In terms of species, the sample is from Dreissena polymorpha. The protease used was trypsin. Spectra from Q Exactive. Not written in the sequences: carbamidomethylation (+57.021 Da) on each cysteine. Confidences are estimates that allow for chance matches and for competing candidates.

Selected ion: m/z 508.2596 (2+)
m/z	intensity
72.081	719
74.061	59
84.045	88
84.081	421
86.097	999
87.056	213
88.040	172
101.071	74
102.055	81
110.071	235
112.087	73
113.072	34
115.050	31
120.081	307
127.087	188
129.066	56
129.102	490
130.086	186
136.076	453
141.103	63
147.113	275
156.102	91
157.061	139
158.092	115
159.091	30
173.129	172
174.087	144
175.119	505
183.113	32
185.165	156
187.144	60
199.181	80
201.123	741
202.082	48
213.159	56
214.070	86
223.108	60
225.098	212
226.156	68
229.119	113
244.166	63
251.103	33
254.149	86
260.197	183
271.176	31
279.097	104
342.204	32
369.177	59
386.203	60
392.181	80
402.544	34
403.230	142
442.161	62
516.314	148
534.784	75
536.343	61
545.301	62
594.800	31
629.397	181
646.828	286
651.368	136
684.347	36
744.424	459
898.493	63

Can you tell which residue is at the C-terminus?
It is lysine (K).

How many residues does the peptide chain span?
It has 8 residues.

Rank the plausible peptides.
NSYDYILK - very strong, 99%

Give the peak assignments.
86.097  immonium L/I
129.102  y1-H2O
136.076  immonium Y
84.081  immonium K-NH3
147.113  y1
87.056  a1
130.086  y1-NH3
260.197  y2
88.040  immonium D
174.087  a2
651.368  y5
392.181  DYI internal
442.161  YDY internal
536.343  y4
202.082  b2

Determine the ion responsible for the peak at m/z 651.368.
m/z 651.368 corresponds to y5, i.e. the last 5 residues (DYILK), charge 1+.

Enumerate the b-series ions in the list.
b2.

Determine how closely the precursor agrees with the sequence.
By calculation the m/z is 508.2584, which means an error of +2.4 ppm.

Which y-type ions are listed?
y1, y2, y4 and y5.